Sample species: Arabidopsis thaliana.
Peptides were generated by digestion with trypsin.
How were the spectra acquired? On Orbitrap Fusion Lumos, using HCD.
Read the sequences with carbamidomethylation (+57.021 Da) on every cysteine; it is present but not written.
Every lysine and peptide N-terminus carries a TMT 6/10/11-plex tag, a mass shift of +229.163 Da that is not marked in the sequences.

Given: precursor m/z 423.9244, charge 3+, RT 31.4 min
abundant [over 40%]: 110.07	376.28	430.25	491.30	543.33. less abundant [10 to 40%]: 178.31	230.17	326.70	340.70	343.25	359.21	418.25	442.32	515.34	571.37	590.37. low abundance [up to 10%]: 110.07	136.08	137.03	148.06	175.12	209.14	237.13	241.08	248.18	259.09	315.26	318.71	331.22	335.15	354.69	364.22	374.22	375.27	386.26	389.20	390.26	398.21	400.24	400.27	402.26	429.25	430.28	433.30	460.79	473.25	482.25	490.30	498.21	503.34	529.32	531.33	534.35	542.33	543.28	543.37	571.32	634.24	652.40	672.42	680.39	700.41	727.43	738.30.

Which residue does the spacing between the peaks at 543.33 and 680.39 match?
They sit 137.06 apart, and that matches histidine (H) (residue mass 137.06).

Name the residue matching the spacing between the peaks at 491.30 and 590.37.
The residue matching the gap of 99.07 is valine (V), residue mass 99.07.

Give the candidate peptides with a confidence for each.
EALHVDK
Assignment confidence: 99%

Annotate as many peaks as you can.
[(110.07, "Imm-H"), (209.14, "internal HV-CO"), (230.17, "intact tag"), (237.13, "internal HV"), (331.22, "a1"), (340.70, "b4²⁺"), (359.21, "b1"), (364.22, "y4²⁺"), (376.28, "y1"), (402.26, "a2"), (418.25, "prec-NH3³⁺"), (430.25, "b2"), (491.30, "y2"), (515.34, "a3"), (543.33, "b3"), (590.37, "y3"), (652.40, "a4"), (680.39, "b4"), (727.43, "y4")]

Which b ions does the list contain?
b1, b2, b3 and b4.